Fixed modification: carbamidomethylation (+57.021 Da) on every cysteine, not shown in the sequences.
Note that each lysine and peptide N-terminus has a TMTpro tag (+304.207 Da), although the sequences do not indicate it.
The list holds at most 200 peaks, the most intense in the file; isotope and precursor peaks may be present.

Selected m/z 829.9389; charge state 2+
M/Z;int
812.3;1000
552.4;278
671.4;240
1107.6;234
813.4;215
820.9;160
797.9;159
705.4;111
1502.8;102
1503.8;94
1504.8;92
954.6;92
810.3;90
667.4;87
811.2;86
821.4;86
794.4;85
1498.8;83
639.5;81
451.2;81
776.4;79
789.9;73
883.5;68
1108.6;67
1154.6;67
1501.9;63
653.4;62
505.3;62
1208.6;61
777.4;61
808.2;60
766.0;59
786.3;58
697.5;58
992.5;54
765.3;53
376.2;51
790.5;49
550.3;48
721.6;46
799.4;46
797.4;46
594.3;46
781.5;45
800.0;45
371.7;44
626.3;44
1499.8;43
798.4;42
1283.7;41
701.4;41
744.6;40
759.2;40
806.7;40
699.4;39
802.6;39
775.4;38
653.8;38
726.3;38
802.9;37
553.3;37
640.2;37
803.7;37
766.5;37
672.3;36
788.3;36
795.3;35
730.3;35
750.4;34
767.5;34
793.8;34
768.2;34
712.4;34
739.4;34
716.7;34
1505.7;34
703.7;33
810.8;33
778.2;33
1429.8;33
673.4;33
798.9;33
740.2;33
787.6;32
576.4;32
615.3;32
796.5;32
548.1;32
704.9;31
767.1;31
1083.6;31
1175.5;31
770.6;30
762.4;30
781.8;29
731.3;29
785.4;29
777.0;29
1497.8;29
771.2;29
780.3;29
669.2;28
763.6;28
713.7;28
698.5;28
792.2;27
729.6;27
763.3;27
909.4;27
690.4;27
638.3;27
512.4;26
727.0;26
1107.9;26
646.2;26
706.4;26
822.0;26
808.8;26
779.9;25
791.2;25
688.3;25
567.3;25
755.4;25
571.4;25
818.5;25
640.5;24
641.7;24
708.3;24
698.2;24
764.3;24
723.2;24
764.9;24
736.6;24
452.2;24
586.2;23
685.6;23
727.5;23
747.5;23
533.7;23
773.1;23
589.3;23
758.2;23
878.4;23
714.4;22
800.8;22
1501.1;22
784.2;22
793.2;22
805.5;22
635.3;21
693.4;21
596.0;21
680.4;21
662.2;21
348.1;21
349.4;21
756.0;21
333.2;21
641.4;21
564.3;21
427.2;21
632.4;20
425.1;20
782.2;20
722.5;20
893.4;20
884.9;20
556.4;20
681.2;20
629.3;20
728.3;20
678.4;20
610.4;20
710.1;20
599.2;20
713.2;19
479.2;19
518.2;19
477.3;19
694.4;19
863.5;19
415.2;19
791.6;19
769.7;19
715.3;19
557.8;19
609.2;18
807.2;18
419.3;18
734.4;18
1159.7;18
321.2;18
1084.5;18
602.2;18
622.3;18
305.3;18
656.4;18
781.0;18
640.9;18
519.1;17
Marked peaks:
- y1, 451.2
- y2, 552.4
- y3, 667.4
- y5, 883.5
- y6, 954.6
- y7, 1083.6
- y8, 1154.6
- y9, 1283.7
- b1, 376.2
- b2, 505.3
- b3, 576.4
- b4, 705.4
- b5, 776.4
- b7, 992.5
- b8, 1107.6
- b9, 1208.6
- precursor-18^2, 820.9
- y1 13C, 452.2
- y2 13C, 553.3
- b4 13C, 706.4
- y7 13C, 1084.5
Best match: AEAEASEDTK
Confidence: 0.99
Alternative assignments: n/a
Calculated monoisotopic mass: 1657.8656 Da; Error: -1.4 ppm; Share of listed intensity explained: 19%; From protein: Centrosomal protein of 68 kDa (CEP68, Q76N32); Protein's organism: Homo sapiens; Measured neutral mass: 1657.863 Da; Order taken from the database: S6-E7

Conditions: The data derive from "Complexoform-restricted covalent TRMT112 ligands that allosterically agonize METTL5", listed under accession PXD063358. The specimen is from Homo sapiens. Sample conditions: strain: Ramos; material: cells; extract: streptavidin enrichment of probe-labelled proteins (protein-directed ABPP); method: TMT multiplex, MS3, Orbitrap; multiplexed conditions: DMSO or competitors FWG-1A, FWG-1B, FWG-2A, FWG-2B (50 µM, 3 h) followed by alkyne probes FWG-3A, FWG-3B, FWG-4A, FWG-4B (10 µM, 1 h); fraction: 02. The digestion used trypsin. Fragmentation technique: CID. Expect fragment mass errors of up to 0.5 m/z.